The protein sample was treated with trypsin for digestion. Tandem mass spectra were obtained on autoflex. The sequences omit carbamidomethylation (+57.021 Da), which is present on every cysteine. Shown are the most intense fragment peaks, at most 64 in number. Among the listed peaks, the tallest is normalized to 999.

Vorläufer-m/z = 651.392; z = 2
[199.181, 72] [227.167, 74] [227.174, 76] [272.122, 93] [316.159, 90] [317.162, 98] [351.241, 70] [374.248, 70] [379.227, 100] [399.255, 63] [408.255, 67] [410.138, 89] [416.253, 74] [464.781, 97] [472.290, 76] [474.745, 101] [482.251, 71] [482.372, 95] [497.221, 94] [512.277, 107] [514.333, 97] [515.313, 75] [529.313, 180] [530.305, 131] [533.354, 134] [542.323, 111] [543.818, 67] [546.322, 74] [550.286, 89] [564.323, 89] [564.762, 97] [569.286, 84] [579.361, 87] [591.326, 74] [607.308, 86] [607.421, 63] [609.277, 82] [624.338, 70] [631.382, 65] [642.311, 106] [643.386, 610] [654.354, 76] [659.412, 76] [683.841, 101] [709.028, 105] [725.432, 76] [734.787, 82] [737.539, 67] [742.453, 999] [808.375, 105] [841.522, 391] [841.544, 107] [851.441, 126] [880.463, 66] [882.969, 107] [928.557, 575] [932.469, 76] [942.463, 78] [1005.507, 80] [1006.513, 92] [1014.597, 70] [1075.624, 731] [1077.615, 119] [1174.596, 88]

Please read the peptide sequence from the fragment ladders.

Converting the precursor at m/z 651.392 (2+) to neutral mass gives 1300.769 Da.

The y ladder begins at 19.018 (water plus a proton) and is read from the C-terminus:
y 530.305: +511.287 = a gap of unknown composition
y 643.386: +113.081 = L/I
y 742.453: +99.067 = V
y 841.522: +99.069 = V
y 928.557: +87.035 = S
y 1075.624: +147.067 = F
From the last y ion to the whole peptide (MH+): 226.15 = possibly L/I + L/I

b series, reading in from the N-terminus, initial value a proton (1.007):
b2 227.174: +226.167 = possibly L/I + L/I
b3 374.248: +147.074 = F
b 659.412: +285.164 = a gap that fits V + W (order open)
b 1014.597: +355.185 = a gap of unknown composition
The gap from the last b ion to the whole peptide (MH+, less water) is 269.17, which corresponds to a gap that fits L/I + R (order open)

b 1014.597 plus y 530.305 differs from the neutral mass plus two protons by 242.12 = a gap that fits E + L/I, or K + N, or N + Q (order open)

These steps get as far as <226.167>FSVVL<242.12><269.17>, leaving the gaps open. Any L could be I.

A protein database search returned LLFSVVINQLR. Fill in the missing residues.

Gap 226.167 -> LL (226.168)
Gap 242.12 -> NQ (242.102)
Gap 269.17 -> LR (269.185)
Whole peptide: calculated 1300.787 Da, measured 1300.769.

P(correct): 99%
Labelled peaks: 199.181 is a2, 227.174 is b2, 374.248 is b3, 464.781 is y8²⁺, 529.313 is y9-H2O²⁺, 530.305 is y4, 643.386 is y5, 659.412 is b6, 725.432 is y6-NH3, 742.453 is y6, 841.522 is y7, 928.557 is y8, 1014.597 is b9, 1075.624 is y9